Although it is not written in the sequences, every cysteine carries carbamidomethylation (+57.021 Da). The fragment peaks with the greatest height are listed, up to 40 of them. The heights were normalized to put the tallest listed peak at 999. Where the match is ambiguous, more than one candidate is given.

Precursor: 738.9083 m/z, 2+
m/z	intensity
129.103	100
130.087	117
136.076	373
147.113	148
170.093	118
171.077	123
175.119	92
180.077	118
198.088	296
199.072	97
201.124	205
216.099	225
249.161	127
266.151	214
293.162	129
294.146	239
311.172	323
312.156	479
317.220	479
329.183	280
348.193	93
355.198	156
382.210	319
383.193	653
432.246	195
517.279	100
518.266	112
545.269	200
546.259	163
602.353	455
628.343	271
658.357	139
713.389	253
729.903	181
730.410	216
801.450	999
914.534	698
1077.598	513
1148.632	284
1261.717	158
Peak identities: 147.113 is y1 +K; 317.220 is y3 +GL; 432.246 is y4 +D; 602.353 is y6 +GL; 730.410 is y7 +Q; 801.450 is y8 +A; 914.534 is y9 +I; 1077.598 is y10 +Y; 1148.632 is y11 +A; 1261.717 is y12 +L; 216.099 is b2 +QS; 329.183 is b3 +L; 129.103 is y1-H2O; 130.087 is y1-NH3; 713.389 is y7-NH3; 198.088 is b2-H2O; 199.072 is b2-NH3; 311.172 is b3-H2O; 312.156 is b3-NH3; 382.210 is b4-H2O; 383.193 is b4-NH3; 545.269 is b5-H2O; 546.259 is b5-NH3; 658.357 is b6-H2O; 729.903 is p-H2O++; 201.124 is internal SL; 348.193 is internal LAY; 136.076 is imm. Y
Match: QSLAYIAQGLDGLK [high, 99%]
Calculated mass: 1475.7984 Da; Matched intensity: 83%; Bonds covered: 10 of 13; Protein's organism: Homo sapiens; Order not shown by the fragments: Q1-S2, G9-L10, G12-L13

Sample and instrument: This sample is of Homo sapiens origin. Fragmentation: HCD.